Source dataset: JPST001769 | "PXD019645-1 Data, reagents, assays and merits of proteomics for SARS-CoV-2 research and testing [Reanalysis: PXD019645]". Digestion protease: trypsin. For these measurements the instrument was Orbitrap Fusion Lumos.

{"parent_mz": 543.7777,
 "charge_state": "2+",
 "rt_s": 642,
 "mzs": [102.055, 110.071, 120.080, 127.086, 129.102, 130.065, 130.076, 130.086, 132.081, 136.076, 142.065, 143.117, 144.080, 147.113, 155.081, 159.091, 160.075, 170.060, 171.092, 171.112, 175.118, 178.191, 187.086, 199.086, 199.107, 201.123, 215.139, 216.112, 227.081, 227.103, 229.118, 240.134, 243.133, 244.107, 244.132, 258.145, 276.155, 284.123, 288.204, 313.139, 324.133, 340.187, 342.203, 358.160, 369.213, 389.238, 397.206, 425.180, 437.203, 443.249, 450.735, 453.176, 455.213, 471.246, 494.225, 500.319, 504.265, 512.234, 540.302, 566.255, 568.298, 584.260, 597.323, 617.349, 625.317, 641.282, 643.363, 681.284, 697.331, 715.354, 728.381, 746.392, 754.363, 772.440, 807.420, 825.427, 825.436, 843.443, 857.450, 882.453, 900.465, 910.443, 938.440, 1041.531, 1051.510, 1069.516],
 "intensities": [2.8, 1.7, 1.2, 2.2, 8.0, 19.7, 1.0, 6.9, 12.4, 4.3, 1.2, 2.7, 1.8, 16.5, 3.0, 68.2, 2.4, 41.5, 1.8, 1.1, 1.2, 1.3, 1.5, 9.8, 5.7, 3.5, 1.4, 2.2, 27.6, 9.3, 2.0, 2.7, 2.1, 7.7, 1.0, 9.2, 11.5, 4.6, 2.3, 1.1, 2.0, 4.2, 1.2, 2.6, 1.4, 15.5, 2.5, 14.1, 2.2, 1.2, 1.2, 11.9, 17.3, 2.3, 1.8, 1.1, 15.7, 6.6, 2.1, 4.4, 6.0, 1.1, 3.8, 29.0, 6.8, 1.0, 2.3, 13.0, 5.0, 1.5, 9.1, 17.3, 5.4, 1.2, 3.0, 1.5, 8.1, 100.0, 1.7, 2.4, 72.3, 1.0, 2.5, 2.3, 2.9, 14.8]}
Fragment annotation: 102.055 is immonium E, 127.086 is internal GP-CO, 129.102 is y1-H2O+, 130.086 is y1-NH3+, 147.113 is y1+, 155.081 is internal GP, 159.091 is immonium W, 199.107 is internal PE-CO, 201.123 is internal LD-CO, 215.139 is internal EL-CO, 216.112 is a2+, 227.103 is internal PE, 229.118 is internal LD, 243.133 is internal EL, 244.107 is b2+, 258.145 is y2-H2O+, 276.155 is y2+, 284.123 is internal GPE, 340.187 is internal PEL, 342.203 is internal LDI, 358.160 is internal ELD, 389.238 is y3+, 397.206 is internal GPEL, 450.735 is y8++, 455.213 is internal PELD, 471.246 is internal ELDI, 504.265 is y4+, 568.298 is internal PELDI, 617.349 is y5+, 728.381 is y6-H2O+, 746.392 is y6+, 825.436 is y7-H2O+, 843.443 is y7+, 882.453 is y8-H2O+, 900.465 is y8+
Possible peptides:
  WGPELDIEK (0.99)
PTMs: none
Chemical formula: C50H75N11O16
Calculated monoisotopic mass: 1085.5393 Da
Matched intensity: 64%
Cleavages seen: 8 of 8
Observed mass: 1085.541 Da